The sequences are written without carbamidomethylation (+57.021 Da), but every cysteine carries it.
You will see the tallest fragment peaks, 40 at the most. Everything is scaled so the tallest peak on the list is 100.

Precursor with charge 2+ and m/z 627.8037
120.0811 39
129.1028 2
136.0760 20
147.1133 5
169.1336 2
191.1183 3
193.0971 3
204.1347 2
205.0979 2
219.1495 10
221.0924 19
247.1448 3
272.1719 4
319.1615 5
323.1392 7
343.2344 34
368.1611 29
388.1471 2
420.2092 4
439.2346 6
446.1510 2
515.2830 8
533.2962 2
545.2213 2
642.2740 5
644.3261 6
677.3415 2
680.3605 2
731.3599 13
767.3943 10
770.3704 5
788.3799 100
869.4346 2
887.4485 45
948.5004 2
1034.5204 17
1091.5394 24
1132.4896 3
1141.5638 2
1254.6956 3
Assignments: 147.11 -> y1 | 343.23 -> y3 | 515.28 -> y5 | 644.33 -> y6 | 731.36 -> y7 | 788.38 -> y8 | 887.45 -> y9 | 1034.52 -> y10 | 1091.54 -> y11 | 221.09 -> b2 | 368.16 -> b3 | 129.10 -> y1-H2O | 770.37 -> y8-H2O | 869.43 -> y9-H2O | 193.10 -> a2 | 205.10 -> int GF | 219.15 -> int FV-CO | 247.14 -> int FV | 120.08 -> immonium F | 136.08 -> immonium Y
Match: YGFVGSEGDPVK
Match confidence: very strong, 99%
Matched intensity: 84%
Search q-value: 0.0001
Source protein: Protein misato (LOC113502532, A0A7E5WIH3)
Protein positions: 464-475
Precursor neutral mass: 1253.593 Da

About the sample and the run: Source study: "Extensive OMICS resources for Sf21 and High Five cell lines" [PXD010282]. The study's record names Spodoptera frugiperda and Trichoplusia ni. Experimental condition: strain: High Five; material: cells; extract: tryptic peptides, high pH reversed-phase prefractionated; method: MaxQuant Andromeda peak list, HCD FTMS. Digestion was done with trypsin. Peaks come from MaxQuant's processed lists, in which most multiply charged fragments are given as 1+.